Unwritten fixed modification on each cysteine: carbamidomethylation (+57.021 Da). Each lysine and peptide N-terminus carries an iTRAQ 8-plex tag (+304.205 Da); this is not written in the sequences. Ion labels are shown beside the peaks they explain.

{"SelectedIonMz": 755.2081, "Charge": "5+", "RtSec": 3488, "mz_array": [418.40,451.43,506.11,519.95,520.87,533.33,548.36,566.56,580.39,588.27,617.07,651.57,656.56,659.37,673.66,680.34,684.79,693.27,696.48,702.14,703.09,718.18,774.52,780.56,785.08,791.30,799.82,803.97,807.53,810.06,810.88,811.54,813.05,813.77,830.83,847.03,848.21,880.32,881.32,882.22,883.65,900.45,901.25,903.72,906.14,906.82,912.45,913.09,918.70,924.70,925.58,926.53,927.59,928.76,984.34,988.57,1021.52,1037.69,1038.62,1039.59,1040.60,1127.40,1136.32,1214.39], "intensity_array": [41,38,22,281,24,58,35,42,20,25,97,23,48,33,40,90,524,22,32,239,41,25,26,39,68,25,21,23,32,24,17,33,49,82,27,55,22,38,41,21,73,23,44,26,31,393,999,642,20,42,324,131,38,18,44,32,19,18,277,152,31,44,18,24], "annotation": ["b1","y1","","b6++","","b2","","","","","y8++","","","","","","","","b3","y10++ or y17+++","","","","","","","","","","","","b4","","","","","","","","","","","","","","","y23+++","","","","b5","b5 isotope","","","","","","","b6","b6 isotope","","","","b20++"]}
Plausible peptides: {"LDYDNIPTVVFSHPPIGTVGLTEDEAVHK": "confident"}
Chemical formula: C157[13C]14H267N41[15N]2O52; Theoretical neutral mass: 3770.9981 Da; Error: +1.6 ppm; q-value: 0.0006; Protein match: Glutathione reductase (Gsr, P70619); Protein positions: 308-336; Neutral mass: 3771.004 Da; Residues the ladder does not order: P7-G20, T22-H28

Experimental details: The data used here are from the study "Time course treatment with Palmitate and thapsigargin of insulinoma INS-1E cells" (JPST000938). The specimen is from Rattus rattus. Conditions of this sample: material: INS-1E insulinoma cells; strain: INS-1E. Cleavage enzyme: trypsin. Spectra were recorded on LTQ Orbitrap Velos using CID fragmentation. Fragment tolerance: 0.5 m/z.